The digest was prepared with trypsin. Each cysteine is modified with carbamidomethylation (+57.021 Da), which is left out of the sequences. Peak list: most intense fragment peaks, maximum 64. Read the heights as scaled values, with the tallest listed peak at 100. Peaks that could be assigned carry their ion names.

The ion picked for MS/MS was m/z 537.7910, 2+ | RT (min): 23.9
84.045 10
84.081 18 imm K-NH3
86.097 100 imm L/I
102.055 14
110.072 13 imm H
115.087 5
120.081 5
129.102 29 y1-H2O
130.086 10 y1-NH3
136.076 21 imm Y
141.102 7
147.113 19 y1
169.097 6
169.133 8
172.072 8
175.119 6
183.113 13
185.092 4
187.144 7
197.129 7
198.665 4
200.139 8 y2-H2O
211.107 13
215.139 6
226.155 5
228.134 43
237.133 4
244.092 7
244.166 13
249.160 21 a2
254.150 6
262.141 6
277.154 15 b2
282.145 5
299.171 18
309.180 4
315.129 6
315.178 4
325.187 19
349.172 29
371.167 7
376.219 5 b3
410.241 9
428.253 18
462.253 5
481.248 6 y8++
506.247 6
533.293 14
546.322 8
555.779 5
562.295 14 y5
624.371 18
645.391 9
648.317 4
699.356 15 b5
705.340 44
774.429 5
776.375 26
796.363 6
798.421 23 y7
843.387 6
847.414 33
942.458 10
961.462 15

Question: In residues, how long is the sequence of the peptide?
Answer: 9 residues in total.

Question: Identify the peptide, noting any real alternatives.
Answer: IYVHWASAK
Confidence: almost certain
Other candidates: none in contention